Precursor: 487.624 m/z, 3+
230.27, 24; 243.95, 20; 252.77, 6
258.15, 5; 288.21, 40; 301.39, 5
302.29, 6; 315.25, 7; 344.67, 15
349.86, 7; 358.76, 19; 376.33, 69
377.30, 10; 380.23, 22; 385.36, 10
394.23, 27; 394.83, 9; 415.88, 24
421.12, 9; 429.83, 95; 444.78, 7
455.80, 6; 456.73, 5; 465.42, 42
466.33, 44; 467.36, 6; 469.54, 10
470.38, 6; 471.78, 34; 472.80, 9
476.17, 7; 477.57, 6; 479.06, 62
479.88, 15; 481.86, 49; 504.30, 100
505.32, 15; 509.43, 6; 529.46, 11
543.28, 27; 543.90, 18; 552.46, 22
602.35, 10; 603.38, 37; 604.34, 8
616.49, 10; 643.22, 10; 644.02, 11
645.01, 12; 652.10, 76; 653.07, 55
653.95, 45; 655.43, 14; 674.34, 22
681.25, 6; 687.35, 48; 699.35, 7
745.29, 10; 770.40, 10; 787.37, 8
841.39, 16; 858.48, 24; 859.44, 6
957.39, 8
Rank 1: (+229.16)-RENSAAVQK(+229.16) [high]
Mods: a TMT 6/10/11-plex tag on the N-terminus and a TMT 6/10/11-plex tag on K9; Molecular formula: C56[13C]8H111N17[15N]2O19; Calculated mass: 1459.8513 Da; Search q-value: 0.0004; Measured neutral mass: 1459.850 Da
Peaks accounted for: y2+ at 504.30; b6++ at 429.83; y1+ at 376.33; b7++ at 479.06; precursor-H2O+++ at 481.86; y3+ at 603.38; b8++ at 543.28; b5++ at 394.23; b6+ at 858.48; y4+ at 674.34; b4++ at 358.76; y2+ iso1 at 505.32; y8-H2O++ at 529.46; b5-NH3+ at 770.40; y1+ iso1 at 377.30; b5-H2O++ at 385.36; y3+ iso1 at 604.34; b5+ at 787.37; b7+ at 957.39; b3++ at 315.25; b4-H2O++ at 349.86; b4-NH3+ at 699.35; y2++ at 252.77; b6+ iso1 at 859.44; y3++ at 302.29; b2++ at 258.15

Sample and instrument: In terms of species, the sample is from Mus musculus. The enzyme used for digestion was trypsin. Acquired on Orbitrap Fusion Lumos with CID. Fragments were measured at unit resolution, so match them within 0.5 m/z.